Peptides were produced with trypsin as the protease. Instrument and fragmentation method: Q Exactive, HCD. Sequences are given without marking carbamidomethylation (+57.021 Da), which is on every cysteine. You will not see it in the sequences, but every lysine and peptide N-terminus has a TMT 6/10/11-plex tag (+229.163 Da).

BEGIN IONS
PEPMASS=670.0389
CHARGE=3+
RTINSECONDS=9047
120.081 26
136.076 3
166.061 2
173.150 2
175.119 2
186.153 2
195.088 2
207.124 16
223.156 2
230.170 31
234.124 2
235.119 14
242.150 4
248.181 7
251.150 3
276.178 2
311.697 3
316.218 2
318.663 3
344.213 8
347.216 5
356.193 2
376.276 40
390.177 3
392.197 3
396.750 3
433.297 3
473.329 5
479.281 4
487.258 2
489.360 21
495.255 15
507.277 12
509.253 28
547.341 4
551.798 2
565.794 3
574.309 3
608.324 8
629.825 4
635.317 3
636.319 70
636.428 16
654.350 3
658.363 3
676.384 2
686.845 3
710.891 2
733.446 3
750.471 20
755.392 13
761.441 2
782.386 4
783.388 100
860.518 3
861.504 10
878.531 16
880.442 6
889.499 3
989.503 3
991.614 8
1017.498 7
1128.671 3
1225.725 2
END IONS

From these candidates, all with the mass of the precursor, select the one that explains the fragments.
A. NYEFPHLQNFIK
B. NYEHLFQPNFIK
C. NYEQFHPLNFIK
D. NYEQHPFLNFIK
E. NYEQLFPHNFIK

A
b and y ions matched to peaks: 18 for A, 9 for B, 9 for C, 9 for D and 9 for E.

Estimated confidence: 0.99
Explained peaks: 376.28 y1 | 489.36 y2 | 636.43 y3 | 750.47 y4 | 878.53 y5 | 991.61 y6 | 1128.67 y7 | 1225.73 y8 | 344.21 b1 | 507.28 b2 | 636.32 b3 | 783.39 b4 | 880.44 b5 | 1017.50 b6 | 509.25 b6^2 | 565.79 b7^2 | 629.83 b8^2 | 686.85 b9^2 | 733.45 y4-NH3 | 861.50 y5-NH3 | 316.22 a1 | 479.28 a2 | 608.32 a3 | 755.39 a4 | 989.50 a6 | 207.12 internal-PH-CO | 223.16 internal-HL-CO | 235.12 internal-PH | 242.15 internal-LQ | 251.15 internal-HL | 356.19 internal-LQN | 390.18 internal-QNF | 120.08 immonium F | 136.08 immonium Y | 230.17 intact tag